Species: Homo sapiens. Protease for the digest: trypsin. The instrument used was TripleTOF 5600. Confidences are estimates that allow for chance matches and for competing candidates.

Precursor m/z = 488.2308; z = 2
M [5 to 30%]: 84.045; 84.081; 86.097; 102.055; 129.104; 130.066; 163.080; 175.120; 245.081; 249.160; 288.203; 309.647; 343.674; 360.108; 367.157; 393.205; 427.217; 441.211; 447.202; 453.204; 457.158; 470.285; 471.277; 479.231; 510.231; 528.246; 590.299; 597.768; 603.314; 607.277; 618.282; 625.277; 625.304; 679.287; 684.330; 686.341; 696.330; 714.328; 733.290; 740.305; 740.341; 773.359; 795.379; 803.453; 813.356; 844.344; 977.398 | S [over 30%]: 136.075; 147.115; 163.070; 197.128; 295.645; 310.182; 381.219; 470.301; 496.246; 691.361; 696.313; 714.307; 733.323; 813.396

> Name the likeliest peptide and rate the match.
TTTHSWVSG
Confidence: 99%

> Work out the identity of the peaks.
163.070 -> y2; 441.211 -> b4; 479.231 -> p-H2O²⁺; 510.231 -> b5-H2O; 528.246 -> b5; 696.313 -> b6-H2O; 714.328 -> b6; 773.359 -> y7; 795.379 -> b7-H2O; 813.396 -> b7

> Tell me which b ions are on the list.
b4, b5, b6 and b7.

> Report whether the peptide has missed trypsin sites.
None were missed.